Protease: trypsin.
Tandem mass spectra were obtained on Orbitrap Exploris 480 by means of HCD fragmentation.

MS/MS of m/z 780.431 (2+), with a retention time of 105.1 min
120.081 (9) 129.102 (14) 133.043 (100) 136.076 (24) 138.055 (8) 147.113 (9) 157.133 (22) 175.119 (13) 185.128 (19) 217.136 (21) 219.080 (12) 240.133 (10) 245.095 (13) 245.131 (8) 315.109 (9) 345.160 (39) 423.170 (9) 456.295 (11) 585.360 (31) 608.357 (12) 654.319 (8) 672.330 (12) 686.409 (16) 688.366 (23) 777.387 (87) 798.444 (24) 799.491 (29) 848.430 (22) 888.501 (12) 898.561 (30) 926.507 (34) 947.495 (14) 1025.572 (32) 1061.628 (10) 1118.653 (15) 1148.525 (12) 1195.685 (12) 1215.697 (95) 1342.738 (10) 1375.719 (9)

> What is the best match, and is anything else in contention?
AIC[Carbamidomethyl]PGYVLTPLVEK
Match probability: 0.99

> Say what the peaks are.
129.102 = y(1)-18 | 133.043 = immonium C(cam) | 136.076 = immonium Y | 147.113 = y(1) | 157.133 = a(2) | 185.128 = b(2) | 345.160 = b(3) | 585.360 = y(5) | 608.357 = y(11)(2+) | 686.409 = y(6) | 688.366 = y(12)(2+) | 799.491 = y(7) | 898.561 = y(8) | 1061.628 = y(9) | 1118.653 = y(10) | 1215.697 = y(11) | 1375.719 = y(12)